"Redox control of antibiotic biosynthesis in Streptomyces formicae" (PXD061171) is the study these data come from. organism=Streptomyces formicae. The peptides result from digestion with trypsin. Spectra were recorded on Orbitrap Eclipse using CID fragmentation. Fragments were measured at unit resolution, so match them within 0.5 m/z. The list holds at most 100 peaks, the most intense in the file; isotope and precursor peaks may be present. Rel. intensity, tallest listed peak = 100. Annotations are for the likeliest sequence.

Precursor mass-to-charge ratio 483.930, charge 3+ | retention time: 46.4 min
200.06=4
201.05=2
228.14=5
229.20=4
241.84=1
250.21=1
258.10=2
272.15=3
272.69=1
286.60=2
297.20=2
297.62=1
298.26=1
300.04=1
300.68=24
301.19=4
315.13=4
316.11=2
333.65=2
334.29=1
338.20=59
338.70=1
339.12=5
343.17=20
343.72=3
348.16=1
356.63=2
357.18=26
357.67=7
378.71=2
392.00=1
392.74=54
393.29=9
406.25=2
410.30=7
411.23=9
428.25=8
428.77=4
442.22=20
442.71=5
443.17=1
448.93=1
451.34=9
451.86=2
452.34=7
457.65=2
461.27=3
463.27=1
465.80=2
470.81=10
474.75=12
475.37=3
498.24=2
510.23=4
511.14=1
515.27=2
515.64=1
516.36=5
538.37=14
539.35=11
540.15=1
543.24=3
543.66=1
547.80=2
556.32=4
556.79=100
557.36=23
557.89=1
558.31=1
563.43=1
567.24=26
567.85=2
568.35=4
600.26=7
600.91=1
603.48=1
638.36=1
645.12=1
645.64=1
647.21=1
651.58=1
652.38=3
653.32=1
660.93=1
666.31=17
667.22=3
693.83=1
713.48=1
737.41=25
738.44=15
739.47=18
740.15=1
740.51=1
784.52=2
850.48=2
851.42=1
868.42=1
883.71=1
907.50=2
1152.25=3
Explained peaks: 338.20: y2 +YR | 510.23: y4 +GD | 567.24: y5 +G | 666.31: y6 +V | 737.41: y7 +A | 543.24: b2 +(+304.21)-TH | 272.15: b2(2+) | 600.26: b3 +G | 300.68: b3(2+) | 357.18: b4(2+) +I | 784.52: b5 +A | 392.74: b5(2+) | 442.22: b6(2+) +V | 470.81: b7(2+) +G | 556.79: b9(2+) +GD | 343.17: y10-18(3+) or y10-17(3+) | 511.14: y4 13C | 667.22: y6 13C | 738.44: y7 13C
Candidates, best first:
* (+304.21)-THGIAVGGDYR (near certain, 99%)
Monoisotopic mass: 1448.7697 Da
Share of listed intensity explained: 61%
Bonds covered: 7 of 10
Protein match: Putative oxidoreductase (Putative secreted protein) (KY5_7082, A0A291QJV4)
Residues: 267-277
Protein's organism: Streptomyces formicae
Observed mass: 1448.768 Da
Residues whose order the peaks leave open: T1-H2, G8-D9, Y10-R11